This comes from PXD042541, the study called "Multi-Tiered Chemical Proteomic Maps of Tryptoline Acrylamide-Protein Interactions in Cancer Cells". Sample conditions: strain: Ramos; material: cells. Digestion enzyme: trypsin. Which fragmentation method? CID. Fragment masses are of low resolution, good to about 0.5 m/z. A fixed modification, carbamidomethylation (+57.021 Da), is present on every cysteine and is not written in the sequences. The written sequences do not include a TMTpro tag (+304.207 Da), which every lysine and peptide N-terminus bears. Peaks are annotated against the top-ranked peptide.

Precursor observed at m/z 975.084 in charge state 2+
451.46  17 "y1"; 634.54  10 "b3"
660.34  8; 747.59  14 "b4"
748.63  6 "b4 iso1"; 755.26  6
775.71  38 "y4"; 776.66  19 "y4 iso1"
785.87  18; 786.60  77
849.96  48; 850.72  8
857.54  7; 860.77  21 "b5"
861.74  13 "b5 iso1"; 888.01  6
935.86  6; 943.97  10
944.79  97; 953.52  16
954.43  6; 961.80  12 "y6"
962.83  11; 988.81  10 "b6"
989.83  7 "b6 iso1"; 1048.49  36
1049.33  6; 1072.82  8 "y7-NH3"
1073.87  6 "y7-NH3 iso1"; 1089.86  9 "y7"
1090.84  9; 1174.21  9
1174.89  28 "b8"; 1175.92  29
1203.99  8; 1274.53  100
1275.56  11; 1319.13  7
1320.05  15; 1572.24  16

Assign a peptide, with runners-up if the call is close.
SLELIQGEPLNK (confident)

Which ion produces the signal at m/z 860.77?
m/z 860.77 is labelled b5, which refers to the first 5 residues (SLELI), charge 1+.